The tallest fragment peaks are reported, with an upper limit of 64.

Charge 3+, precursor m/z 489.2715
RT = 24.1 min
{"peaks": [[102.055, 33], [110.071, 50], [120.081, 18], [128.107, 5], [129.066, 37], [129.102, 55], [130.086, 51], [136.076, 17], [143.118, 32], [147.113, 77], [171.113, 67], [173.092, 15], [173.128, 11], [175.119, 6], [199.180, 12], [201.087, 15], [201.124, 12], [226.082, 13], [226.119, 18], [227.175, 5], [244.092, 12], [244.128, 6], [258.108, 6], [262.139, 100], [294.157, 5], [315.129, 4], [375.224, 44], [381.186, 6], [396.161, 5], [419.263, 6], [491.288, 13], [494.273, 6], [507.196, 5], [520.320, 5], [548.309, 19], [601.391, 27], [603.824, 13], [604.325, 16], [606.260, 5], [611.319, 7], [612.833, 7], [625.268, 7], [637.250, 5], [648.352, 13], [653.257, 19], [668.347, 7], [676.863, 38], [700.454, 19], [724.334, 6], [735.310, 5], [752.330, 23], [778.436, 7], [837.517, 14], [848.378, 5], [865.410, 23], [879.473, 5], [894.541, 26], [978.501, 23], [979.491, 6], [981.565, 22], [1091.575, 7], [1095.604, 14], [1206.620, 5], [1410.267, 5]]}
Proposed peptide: IGAENSGHVILLDK
Confidence in the match: firm, 99%
PTMs: none
Chemical formula: C64H108N18O21
Explained intensity: 82%
Neutral mass: 1464.793 Da
Annotation: 102.06 imm E | 110.07 imm H | 129.07 GA internal | 129.10 y1-H2O | 130.09 y1-NH3 | 143.12 a2 | 147.11 y1 | 171.11 b2 | 173.09 AE-CO internal | 199.18 IL-CO internal | 201.09 AE internal | 226.08 EN-H2O internal | 227.18 IL internal | 244.09 EN internal | 244.13 y2-H2O | 258.11 GAE internal | 262.14 y2 | 294.16 GHV internal | 315.13 AEN internal | 375.22 y3 | 381.19 SGHV internal | 396.16 NSGH internal | 419.26 y7^2 | 491.29 y9^2 | 548.31 y10^2 | 601.39 y5 | 603.82 y11-H2O^2 | 604.33 y11-NH3^2 | 612.83 y11^2 | 648.35 y12^2 | 668.35 y13-NH3^2 | 676.86 y13^2 | 700.45 y6 | 837.52 y7 | 848.38 b9-NH3 | 865.41 b9 | 894.54 y8 | 978.50 b10 | 981.57 y9 | 1091.58 b11 | 1095.60 y10

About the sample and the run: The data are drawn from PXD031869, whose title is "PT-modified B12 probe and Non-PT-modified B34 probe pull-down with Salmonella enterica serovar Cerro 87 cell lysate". Sample origin: Salmonella enterica subsp. enterica serovar Cerro. Sample details: strain: Cerro 87; material: cell lysate pull-down; medium: LB; treatment: PT-modified DNA probe B12 pull-down. The protease used was trypsin. Measurements were performed with Q Exactive as the instrument.